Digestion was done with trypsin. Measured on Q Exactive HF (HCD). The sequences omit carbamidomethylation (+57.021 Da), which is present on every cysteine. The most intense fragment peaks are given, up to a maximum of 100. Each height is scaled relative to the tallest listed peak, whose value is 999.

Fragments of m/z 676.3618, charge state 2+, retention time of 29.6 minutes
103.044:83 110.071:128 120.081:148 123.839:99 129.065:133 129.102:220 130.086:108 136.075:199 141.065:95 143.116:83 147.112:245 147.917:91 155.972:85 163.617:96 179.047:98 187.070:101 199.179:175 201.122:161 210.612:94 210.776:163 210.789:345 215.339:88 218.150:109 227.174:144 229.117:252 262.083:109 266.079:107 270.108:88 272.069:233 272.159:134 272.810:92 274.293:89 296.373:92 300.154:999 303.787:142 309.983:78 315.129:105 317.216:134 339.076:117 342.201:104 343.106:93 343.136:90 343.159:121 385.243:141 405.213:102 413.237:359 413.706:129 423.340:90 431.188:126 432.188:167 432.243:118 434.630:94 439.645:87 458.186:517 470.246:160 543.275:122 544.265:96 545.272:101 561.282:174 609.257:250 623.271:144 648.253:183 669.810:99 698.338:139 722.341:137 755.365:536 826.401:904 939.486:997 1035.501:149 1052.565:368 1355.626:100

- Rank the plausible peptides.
  ADIILAGHEDVAK
Confidence: 99%

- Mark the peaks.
  y1 (147.112) | y2 (218.150) | y3 (317.216) | y4 (432.243) | y5 (561.282) | y6 (698.338) | y7 (755.365) | y8 (826.401) | y8++ (413.706) | y9 (939.486) | y9++ (470.246) | y10 (1052.565) | b2 (187.070) | b3 (300.154) | b4 (413.237) | b10 (1035.501) | y1-H2O (129.102) | y1-NH3 (130.086) | y2-NH3 (201.122) | y5-H2O (543.275) | y5-NH3 (544.265) | a3 (272.159) | a4 (385.243) | int. AG (129.065) | int. II-CO (199.179) | int. II (227.174) | int. DI (229.117) | int. DII (342.201) | imm H (110.071)

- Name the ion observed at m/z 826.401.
  At m/z 826.401 the ion is y8, which denotes the last 8 residues (AGHEDVAK), charge 1+.

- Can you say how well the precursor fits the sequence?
  Using the theoretical m/z of 676.3644, one obtains an error of -3.9 ppm.

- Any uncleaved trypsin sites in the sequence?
  Missed sites: 0.